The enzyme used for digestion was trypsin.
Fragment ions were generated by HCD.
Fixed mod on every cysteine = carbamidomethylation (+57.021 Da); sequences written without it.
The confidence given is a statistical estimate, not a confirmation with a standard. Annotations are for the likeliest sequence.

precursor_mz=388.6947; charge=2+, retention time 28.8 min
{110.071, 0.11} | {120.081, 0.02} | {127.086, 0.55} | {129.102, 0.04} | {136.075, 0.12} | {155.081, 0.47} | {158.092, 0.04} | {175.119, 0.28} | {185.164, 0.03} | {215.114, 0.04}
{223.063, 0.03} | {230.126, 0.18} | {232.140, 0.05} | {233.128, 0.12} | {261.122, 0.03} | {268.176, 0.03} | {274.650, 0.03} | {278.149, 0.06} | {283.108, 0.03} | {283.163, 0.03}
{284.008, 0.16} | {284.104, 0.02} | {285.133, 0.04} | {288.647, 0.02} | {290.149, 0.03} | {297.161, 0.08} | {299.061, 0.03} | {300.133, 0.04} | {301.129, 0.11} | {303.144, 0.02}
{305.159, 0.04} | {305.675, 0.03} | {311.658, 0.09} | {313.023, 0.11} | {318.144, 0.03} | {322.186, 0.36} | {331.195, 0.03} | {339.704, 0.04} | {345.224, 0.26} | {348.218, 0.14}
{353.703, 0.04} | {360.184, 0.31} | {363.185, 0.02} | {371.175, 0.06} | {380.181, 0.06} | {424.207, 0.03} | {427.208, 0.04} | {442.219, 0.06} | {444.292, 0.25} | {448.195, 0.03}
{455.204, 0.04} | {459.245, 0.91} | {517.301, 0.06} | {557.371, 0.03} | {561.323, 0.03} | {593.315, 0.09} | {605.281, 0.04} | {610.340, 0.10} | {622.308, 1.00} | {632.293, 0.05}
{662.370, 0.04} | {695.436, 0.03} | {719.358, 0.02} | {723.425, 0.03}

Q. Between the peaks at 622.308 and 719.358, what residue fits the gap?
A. Here the gap is 97.050, a match for proline (P) with its residue mass of 97.053.

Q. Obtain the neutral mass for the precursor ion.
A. The m/z less the proton mass (1.00728), all multiplied by 2, is 775.375 Da.

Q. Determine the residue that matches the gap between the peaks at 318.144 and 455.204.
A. The distance between the peaks is 137.060, which fits the residue mass of histidine (H), 137.059.

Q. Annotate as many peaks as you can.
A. 175.119 [y1], 322.186 [y2], 459.245 [y3], 622.308 [y4], 311.658 [y4^2], 719.358 [y5], 360.184 [y5^2], 155.081 [b2], 318.144 [b3], 455.204 [b4], 158.092 [y1-NH3], 305.159 [y2-NH3], 442.219 [y3-NH3], 605.281 [y4-NH3], 303.144 [y4-NH3^2], 300.133 [b3-H2O], 127.086 [a2], 290.149 [a3], 427.208 [a4], 380.181 [precursor-NH3^2], 233.128 [int PY-CO], 261.122 [int PY], 285.133 [int HF], 301.129 [int YH], 448.195 [int YHF], 110.071 [Imm-H], 120.081 [Imm-F], 136.075 [Imm-Y]

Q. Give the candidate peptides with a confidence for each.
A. GPYHFR
Estimated probability: 0.98
Also possible: none in contention